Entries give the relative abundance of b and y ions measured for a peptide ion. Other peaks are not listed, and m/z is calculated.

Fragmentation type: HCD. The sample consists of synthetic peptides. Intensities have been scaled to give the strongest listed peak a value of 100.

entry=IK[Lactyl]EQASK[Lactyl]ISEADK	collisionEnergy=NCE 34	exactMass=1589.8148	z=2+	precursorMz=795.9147
mz	relative abundance	ion
147.113	78	y1
262.140	25	y2
314.207	98	b2
443.250	23	b3
462.219	35	y4
549.251	100	y5
949.484	44	y8
1020.521	63	y9
1277.622	64	y11

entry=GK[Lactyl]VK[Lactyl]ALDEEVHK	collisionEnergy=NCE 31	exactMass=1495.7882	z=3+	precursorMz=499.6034
mz	relative abundance	ion
147.113	100	y1
258.145	85	b2
279.168	7	b4 2+
284.172	53	y2
314.687	3	b5 2+
321.166	7	y5 2+
357.213	52	b3
371.229	29	b6 2+
378.680	10	y6 2+
383.240	24	y3
428.742	1	b7 2+
435.222	9	y7 2+
470.740	6	y8 2+
512.283	17	y4
557.329	29	b4
570.798	27	y9 2+
620.333	28	y10 2+
628.366	42	b5
641.325	24	y5
741.451	3	b6
756.352	71	y6
869.436	28	y7
940.473	45	y8
985.520	1	b8
1140.589	5	y9

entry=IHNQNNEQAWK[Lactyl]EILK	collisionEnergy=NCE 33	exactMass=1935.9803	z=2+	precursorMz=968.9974
mz	relative abundance	ion
147.113	25	y1
251.150	100	b2
260.197	29	y2
365.193	31	b3
373.281	9	y3
502.324	12	y4
702.440	19	y5
850.380	10	b7
888.519	12	y6
912.455	18	y14 2+
959.556	13	y7
978.439	17	b8
1049.476	17	b9
1087.615	12	y8
1216.657	9	y9
1235.555	12	b10
1330.700	9	y10
1435.671	8	b11
1444.743	17	y11
1564.714	11	b12
1677.798	24	b13
1686.845	18	y13

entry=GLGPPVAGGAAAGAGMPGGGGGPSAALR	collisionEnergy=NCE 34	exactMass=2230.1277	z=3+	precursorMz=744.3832
mz	relative abundance	ion
171.113	100	b2
175.119	81	y1
228.134	43	b3
288.203	39	y2
325.187	17	b4
919.500	29	b12
976.521	48	b13
1104.580	80	b15

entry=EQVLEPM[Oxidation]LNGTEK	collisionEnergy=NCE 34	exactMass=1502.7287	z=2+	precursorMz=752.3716
mz	relative abundance	ion
147.113	26	y1
258.108	100	b2
357.177	33	b3
434.225	21	y4
905.440	48	y8
1034.482	14	y9
1147.566	14	y10

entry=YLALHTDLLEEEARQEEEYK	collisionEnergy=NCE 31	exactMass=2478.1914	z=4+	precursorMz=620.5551
mz	relative abundance	ion
147.113	58	y1
277.155	58	b2
299.671	6	b5 2+
310.176	77	y2
348.192	4	b3
349.156	2	y5 2+
407.708	5	b7 2+
439.219	5	y3
491.235	2	y7 2+
526.754	31	y8 2+
552.286	2	b14 3+
568.261	6	y4
585.314	9	b10 2+
591.275	18	y9 2+
594.279	1	y14 3+
598.335	5	b5
655.797	21	y10 2+
673.648	100	y16 3+
699.382	2	b6
711.343	31	y17 3+
714.356	1	b12 2+
720.318	38	y11 2+
735.022	62	y18 3+
772.717	45	y19 3+
776.860	20	y12 2+
814.409	21	b7
833.402	15	y13 2+
890.915	16	y14 2+
927.493	10	b8
941.439	64	y15 2+
956.476	3	b16 2+
1009.969	21	y16 2+
1020.997	1	b17 2+
1040.578	2	b9
1066.511	9	y17 2+
1310.586	2	y10

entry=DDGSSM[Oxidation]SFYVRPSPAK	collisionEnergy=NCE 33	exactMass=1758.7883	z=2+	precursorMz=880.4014
mz	relative abundance	ion
147.113	20	y1
218.150	4	y2
231.061	35	b2
288.083	28	b3
315.203	44	y3
375.115	16	b4
402.235	5	y4
462.147	10	b5
499.287	41	y5
576.314	5	y10 2+
649.832	9	y11 2+
655.389	53	y6
693.348	23	y12 2+
736.864	7	y13 2+
754.457	49	y7
765.375	18	y14 2+
822.888	7	y15 2+
917.520	93	y8
1064.589	61	y9
1151.621	100	y10
1261.515	8	b11
1298.656	15	y11
1385.688	11	y12
1445.600	7	b13
1613.690	6	b15

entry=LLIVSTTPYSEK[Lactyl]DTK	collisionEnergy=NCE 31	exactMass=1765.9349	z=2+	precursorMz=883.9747
mz	relative abundance	ion
147.113	11	y1
227.175	100	b2
248.160	6	y2
340.259	42	b3
439.328	9	b4
520.251	6	y8 2+
526.360	2	b5
563.304	13	y4
627.408	1	b6
692.346	5	y5
714.349	1	y12 2+
728.455	1	b7
779.378	9	y6
827.433	1	y14 2+
942.441	3	y7
1039.494	68	y8
1140.542	15	y9
1241.590	14	y10
1328.622	34	y11
1427.690	15	y12
1540.774	4	y13